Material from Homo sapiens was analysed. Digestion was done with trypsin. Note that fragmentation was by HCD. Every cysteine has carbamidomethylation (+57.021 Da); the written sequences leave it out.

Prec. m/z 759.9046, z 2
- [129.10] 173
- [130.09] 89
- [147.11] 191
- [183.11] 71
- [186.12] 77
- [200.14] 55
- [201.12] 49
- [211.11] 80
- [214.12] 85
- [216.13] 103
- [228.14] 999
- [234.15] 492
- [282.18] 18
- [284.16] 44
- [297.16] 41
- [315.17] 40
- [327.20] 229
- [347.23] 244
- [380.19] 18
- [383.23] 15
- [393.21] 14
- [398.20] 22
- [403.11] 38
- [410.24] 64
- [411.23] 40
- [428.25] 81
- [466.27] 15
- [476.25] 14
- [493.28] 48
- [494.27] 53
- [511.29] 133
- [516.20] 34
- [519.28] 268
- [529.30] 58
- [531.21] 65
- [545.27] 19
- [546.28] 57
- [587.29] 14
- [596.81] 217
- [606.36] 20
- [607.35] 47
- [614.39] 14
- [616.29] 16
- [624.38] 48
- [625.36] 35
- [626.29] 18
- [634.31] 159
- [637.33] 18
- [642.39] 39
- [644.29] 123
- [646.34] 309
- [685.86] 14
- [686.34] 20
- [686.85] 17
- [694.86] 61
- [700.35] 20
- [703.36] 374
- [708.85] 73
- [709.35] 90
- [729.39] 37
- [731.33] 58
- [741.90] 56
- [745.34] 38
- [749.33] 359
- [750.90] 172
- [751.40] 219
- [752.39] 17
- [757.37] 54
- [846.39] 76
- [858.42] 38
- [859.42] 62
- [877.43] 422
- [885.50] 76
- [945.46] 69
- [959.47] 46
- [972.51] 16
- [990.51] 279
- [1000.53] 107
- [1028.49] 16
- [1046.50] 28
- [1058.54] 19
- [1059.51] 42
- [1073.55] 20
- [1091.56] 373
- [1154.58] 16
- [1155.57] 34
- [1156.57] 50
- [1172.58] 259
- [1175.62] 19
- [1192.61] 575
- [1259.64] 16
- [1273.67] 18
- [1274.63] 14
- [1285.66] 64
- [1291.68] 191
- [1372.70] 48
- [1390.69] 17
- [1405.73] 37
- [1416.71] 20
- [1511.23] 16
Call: INVTTLKDDGDISK, 0.99
Mods: none | Chemical formula: C64H111N17O25 | Calculated mass: 1517.7937 Da | Error: +0.6 ppm | Matched intensity: 84% | Species: Homo sapiens | Measured neutral mass: 1517.795 Da | Order taken from the database: G10-D11
Matched peaks: 129.10 y1-H2O+ | 130.09 y1-NH3+ | 147.11 y1+ | 183.11 VT-H2O internal | 186.12 NV-CO internal | 200.14 a2+ | 201.12 VT internal | 211.11 b2-NH3+ | 214.12 NV internal | 216.13 y2-H2O+ | 228.14 b2+ | 234.15 y2+ | 297.16 NVT-H2O internal | 315.17 NVT internal | 327.20 b3+ | 347.23 y3+ | 403.11 DDGD internal | 410.24 b4-H2O+ | 428.25 b4+ | 511.29 b5-H2O+ | 519.28 y5+ | 529.30 b5+ | 546.28 y10++ | 596.81 y11++ | 614.39 a6+ | 616.29 y6-H2O+ | 624.38 b6-H2O+ | 634.31 y6+ | 637.33 y12-H2O++ | 642.39 b6+ | 646.34 y12++ | 686.85 b13++ | 694.86 y13-NH3++ | 703.36 y13++ | 731.33 y7-H2O+ | 749.33 y7+ | 750.90 p-H2O++ | 751.40 p-H2O++ M+1 | 859.42 y8-H2O+ | 877.43 y8+ | 885.50 b8+ | 990.51 y9+ | 1000.53 b9+ | 1073.55 y10-H2O+ | 1091.56 y10+ | 1154.58 b11-H2O+ | 1172.58 b11+ | 1192.61 y11+ | 1273.67 y12-H2O+ | 1285.66 b12+ | 1291.68 y12+ | 1372.70 b13+ | 1405.73 y13+